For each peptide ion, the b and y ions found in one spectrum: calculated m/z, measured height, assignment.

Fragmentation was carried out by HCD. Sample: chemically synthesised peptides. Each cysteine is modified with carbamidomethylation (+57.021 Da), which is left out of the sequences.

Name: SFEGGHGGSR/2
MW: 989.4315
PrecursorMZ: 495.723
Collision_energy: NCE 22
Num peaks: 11
235.108 62 b(2)
314.152 31 y(7)^2
364.150 15 b(3)
376.194 31 y(4)
378.673 92 y(8)^2
452.207 31 y(9)^2
513.253 23 y(5)
570.274 23 y(6)
615.252 15 b(6)
627.296 85 y(7)
756.338 100 y(8)

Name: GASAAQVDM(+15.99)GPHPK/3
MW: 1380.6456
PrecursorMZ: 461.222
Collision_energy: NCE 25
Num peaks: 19
129.066 26 b(2)
216.098 6 b(3)
244.166 18 y(2)
287.135 2 b(4)
341.671 7 y(6)^2
358.172 7 b(5)
399.184 4 y(7)^2
448.718 10 y(8)^2
478.277 3 y(4)
512.748 18 y(9)^2
535.299 8 y(5)
548.266 58 y(10)^2
583.785 27 y(11)^2
627.301 100 y(12)^2
682.334 11 y(6)
797.361 18 y(7)
896.429 16 y(8)
1024.488 2 y(9)
1095.525 2 y(10)

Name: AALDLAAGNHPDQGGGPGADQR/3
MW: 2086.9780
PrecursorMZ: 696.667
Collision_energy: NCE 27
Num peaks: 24
143.081 13 b(2)
175.119 4 y(1)
256.166 12 b(3)
303.178 27 y(2)
322.162 5 y(6)^2
371.193 37 b(4)
418.204 3 y(3)
484.277 11 b(5)
555.314 9 b(6)
577.763 5 y(12)^2
643.316 8 y(6)
646.292 5 y(13)^2
700.337 3 y(7)
703.314 5 y(14)^2
731.825 40 y(15)^2
757.359 4 y(8)
767.343 84 y(16)^2
802.862 100 y(17)^2
814.380 7 y(9)
859.404 43 y(18)^2
916.917 60 y(19)^2
942.439 5 y(10)
973.459 19 y(20)^2
1154.518 23 y(12)

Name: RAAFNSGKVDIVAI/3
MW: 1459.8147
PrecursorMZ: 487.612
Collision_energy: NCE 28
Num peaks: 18
132.102 97 y(1)
203.139 100 y(2)
228.146 1 b(2)
299.183 5 b(3)
302.207 2 y(3)
416.725 3 b(8)^2
446.251 10 b(4)
466.259 18 b(9)^2
523.773 58 b(10)^2
560.294 14 b(5)
580.315 87 b(11)^2
629.849 39 b(12)^2
647.326 8 b(6)
665.367 15 b(13)^2
704.347 12 b(7)
832.442 11 b(8)
931.511 11 b(9)
1046.538 6 b(10)

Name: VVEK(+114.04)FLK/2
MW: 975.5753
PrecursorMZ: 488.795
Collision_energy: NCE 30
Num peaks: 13
147.113 10 y(1)
199.144 25 b(2)
260.197 4 y(2)
328.187 1 b(3)
389.727 1 y(5)^2
407.265 11 y(3)
439.261 7 y(6)^2
570.325 1 b(4)
649.403 18 y(4)
717.393 2 b(5)
778.446 100 y(5)
830.477 2 b(6)
877.514 35 y(6)

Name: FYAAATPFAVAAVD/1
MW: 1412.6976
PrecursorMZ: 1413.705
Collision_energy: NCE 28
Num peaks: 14
311.139 5 b(2)
382.176 20 b(3)
453.213 19 b(4)
524.250 28 b(5)
625.298 59 b(6)
722.351 9 b(7)
789.414 100 y(8)
869.419 17 b(8)
890.462 16 y(9)
940.456 40 b(9)
1039.525 47 b(10)
1110.562 29 b(11)
1181.599 19 b(12)
1280.667 9 b(13)

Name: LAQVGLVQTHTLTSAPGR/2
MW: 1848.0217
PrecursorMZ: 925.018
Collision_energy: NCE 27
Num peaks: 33
175.119 9 y(1)
185.128 4 b(2)
313.187 46 b(3)
329.193 62 y(3)
400.230 16 y(4)
412.255 19 b(4)
469.277 21 b(5)
487.262 15 y(5)
582.361 32 b(6)
588.310 30 y(6)
634.341 13 y(12)^2
681.429 20 b(7)
690.883 7 y(13)^2
701.394 14 y(7)
719.394 51 y(14)^2
768.928 55 y(15)^2
802.442 28 y(8)
809.488 11 b(8)
832.958 34 y(16)^2
868.476 13 y(17)^2
910.536 10 b(9)
939.501 45 y(9)
1040.548 58 y(10)
1047.595 11 b(10)
1148.642 15 b(11)
1168.607 100 y(11)
1261.726 13 b(12)
1267.675 57 y(12)
1362.774 8 b(13)
1380.759 15 y(13)
1437.781 70 y(14)
1520.843 26 b(15)
1536.849 19 y(15)